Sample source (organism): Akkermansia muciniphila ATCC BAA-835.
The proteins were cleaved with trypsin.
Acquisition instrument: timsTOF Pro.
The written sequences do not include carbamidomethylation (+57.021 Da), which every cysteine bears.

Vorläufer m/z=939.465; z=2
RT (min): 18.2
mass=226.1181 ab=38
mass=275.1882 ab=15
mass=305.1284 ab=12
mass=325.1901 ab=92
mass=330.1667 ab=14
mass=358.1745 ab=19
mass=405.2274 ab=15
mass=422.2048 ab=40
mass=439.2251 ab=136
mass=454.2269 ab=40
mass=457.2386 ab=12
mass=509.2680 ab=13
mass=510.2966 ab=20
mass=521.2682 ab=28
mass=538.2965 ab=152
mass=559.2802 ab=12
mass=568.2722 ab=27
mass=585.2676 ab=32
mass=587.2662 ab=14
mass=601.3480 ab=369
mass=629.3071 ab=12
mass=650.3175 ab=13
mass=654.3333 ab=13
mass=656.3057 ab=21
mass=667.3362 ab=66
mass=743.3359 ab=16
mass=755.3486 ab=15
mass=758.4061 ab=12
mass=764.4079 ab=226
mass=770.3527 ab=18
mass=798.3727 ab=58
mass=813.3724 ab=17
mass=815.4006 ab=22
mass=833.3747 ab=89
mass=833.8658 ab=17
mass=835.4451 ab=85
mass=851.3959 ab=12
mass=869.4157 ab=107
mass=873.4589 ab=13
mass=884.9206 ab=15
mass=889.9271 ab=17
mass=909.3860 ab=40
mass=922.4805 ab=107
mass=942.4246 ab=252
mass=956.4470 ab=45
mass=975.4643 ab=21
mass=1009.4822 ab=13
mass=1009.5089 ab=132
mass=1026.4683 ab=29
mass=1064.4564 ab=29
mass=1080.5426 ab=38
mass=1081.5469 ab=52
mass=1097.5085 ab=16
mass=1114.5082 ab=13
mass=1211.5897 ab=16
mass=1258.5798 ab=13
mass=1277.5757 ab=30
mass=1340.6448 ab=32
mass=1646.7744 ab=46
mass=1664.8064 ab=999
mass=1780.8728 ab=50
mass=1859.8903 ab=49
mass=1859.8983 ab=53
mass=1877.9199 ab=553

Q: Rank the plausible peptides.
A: VNPQVEMASSAYPVMVR
Confidence: 99%
Other contenders: -

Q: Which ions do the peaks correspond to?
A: 405.2274 is y3, 601.3480 is y5, 764.4079 is y6, 835.4451 is y7, 922.4805 is y8, 1009.5089 is y9, 1080.5426 is y10, 1211.5897 is y11, 1340.6448 is y12, 1664.8064 is y15, 889.9271 is y16(2+), 439.2251 is b4, 538.2965 is b5, 667.3362 is b6, 798.3727 is b7, 869.4157 is b8, 956.4470 is b9, 1114.5082 is b11, 1277.5757 is b12, 1646.7744 is y15-H2O, 422.2048 is b4-NH3, 521.2682 is b5-NH3, 650.3175 is b6-NH3, 851.3959 is b8-H2O, 1026.4683 is b10-NH3, 1877.9199 is parent, 226.1181 is int. PQ, 454.2269 is int. PQVE, 585.2676 is int. PQVEM, 656.3057 is int. PQVEMA

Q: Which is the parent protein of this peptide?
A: exo-alpha-sialidase (Amuc_1835, B2UN42), residues 165 to 181.